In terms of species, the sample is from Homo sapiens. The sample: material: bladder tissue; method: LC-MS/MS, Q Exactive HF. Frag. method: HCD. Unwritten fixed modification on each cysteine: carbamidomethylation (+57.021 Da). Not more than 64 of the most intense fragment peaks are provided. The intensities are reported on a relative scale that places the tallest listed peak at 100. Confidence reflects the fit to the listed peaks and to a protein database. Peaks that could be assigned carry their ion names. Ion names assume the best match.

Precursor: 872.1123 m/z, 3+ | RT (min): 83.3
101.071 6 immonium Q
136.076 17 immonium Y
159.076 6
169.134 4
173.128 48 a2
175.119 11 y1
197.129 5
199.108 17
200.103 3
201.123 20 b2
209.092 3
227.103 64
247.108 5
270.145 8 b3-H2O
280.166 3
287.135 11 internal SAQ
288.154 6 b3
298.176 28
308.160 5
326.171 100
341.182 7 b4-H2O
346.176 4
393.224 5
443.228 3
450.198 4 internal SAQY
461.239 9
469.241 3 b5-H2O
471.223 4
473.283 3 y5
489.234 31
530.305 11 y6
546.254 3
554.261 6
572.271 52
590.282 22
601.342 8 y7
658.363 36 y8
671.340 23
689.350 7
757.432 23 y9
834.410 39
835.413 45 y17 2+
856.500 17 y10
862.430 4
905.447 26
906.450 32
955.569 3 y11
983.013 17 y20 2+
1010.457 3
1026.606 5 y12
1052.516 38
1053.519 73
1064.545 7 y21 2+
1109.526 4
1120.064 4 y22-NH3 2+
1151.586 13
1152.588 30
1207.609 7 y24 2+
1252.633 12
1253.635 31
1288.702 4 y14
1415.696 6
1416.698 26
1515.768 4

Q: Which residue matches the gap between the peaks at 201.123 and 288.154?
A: A difference of 87.031 is observed; it matches serine (S), residue mass 87.032.

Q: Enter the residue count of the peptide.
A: The peptide has 26 residues.

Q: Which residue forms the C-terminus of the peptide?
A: Arginine, R.

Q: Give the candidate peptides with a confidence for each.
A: SISAQYPVVDHEFDAVVVGAGGAGLR
Confidence: 99%

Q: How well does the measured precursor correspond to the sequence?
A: Calculated m/z: 872.1135; error: -1.4 ppm.